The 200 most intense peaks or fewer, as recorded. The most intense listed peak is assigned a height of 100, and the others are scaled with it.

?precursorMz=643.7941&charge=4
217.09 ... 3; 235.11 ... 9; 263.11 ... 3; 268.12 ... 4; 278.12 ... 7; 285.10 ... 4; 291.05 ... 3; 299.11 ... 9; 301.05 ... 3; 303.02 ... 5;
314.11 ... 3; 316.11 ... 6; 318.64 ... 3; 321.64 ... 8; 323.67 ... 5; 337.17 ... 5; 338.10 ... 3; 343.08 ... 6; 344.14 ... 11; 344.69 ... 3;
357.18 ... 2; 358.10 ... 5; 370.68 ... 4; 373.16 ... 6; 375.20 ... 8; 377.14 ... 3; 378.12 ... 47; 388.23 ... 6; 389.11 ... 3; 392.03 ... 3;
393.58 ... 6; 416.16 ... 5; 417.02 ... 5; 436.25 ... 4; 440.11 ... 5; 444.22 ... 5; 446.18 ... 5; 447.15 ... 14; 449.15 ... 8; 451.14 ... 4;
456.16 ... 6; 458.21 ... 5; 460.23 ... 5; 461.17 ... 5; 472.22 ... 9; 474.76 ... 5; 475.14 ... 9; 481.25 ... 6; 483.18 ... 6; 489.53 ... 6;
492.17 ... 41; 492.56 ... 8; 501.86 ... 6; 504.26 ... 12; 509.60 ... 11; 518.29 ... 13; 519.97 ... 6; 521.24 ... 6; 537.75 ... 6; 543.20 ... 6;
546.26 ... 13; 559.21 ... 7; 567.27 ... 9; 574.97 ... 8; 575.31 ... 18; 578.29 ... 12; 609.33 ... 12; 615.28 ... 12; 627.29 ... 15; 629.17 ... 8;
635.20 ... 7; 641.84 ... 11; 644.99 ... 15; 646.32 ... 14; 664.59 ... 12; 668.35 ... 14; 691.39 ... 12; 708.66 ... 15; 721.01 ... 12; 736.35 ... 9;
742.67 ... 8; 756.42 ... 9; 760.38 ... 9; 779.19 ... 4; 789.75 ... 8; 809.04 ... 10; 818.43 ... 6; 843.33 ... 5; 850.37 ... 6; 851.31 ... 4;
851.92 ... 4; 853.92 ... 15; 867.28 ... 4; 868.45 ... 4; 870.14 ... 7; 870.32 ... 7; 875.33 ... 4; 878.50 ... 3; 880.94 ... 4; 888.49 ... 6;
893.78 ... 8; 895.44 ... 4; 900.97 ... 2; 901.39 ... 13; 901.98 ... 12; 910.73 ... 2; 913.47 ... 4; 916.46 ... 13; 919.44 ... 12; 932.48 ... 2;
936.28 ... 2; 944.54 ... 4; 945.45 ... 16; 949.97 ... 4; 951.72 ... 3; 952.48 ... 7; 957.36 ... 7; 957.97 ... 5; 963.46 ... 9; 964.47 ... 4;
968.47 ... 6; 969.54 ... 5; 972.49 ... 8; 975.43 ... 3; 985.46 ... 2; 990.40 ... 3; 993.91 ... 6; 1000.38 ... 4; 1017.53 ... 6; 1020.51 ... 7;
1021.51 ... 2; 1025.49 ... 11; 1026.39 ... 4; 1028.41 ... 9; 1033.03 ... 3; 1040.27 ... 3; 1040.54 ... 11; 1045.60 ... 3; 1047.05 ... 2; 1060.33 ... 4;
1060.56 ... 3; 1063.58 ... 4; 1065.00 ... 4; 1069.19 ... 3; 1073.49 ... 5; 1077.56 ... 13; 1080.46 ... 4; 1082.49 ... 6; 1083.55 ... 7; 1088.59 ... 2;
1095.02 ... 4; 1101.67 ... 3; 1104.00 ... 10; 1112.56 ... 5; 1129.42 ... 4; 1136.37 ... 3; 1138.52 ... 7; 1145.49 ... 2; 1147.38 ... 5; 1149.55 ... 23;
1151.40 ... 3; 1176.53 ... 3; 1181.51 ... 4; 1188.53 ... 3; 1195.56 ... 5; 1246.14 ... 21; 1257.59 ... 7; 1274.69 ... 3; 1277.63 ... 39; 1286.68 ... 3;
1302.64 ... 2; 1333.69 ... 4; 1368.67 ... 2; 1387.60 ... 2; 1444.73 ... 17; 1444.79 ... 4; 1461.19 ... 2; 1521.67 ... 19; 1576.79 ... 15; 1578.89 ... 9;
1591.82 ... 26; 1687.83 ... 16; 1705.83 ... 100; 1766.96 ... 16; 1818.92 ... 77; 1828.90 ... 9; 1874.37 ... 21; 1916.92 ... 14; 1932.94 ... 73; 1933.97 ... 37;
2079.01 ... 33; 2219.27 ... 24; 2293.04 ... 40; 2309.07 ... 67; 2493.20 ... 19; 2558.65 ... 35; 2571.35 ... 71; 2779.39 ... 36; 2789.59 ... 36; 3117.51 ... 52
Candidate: DFDDFNLEDALKETSSVKQSHF, 0.99
Mods: none | Elemental formula: C113H166N28O41 | Calculated mass: 2571.1765 Da | Precursor error: -11.4 ppm | Matched intensity: 30% | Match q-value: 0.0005 | From protein: CD99 antigen-like protein 2 (Cd99l2, Q8R1R5) | Location: 26-47 | Observed mass: 2571.147 Da | Stretches of unproven order: D1-F2, D9-L11, S15-V17, K18-F22
Labelled peaks: 1705.83 y15; 1818.92 y16; 1932.94 y17; 378.12 b3; 492.17 int(DDFN); 2293.04 y20-NH3; 1277.63 y11; 1933.97 y17 iso1; 1149.55 y10; 1444.73 y13-NH3; 1687.83 y15-H2O; 1576.79 y14; 646.32 y5; 919.44 y8; 1040.54 y18++; 475.14 b4-H2O; 235.11 a2; 375.20 int(FNL); 1020.51 y9; 481.25 int(KQSH); 316.11 int(EDA); 1195.56 b21-NH3++; 957.97 y17-H2O++; 323.67 y5++; 460.23 y8++; 263.11 b2; 377.14 int(DFN); 357.18 int(NLE); 1021.51 y9 iso1; 900.97 y16-H2O++

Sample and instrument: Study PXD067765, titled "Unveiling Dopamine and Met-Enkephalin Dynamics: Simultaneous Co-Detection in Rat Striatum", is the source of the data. Source species: Rattus norvegicus. Sample details: material: striatal slice releasate; extract: C18 microbead capture. Enzyme field: none; sample not digested. Instrument of acquisition: timsTOF Pro 2.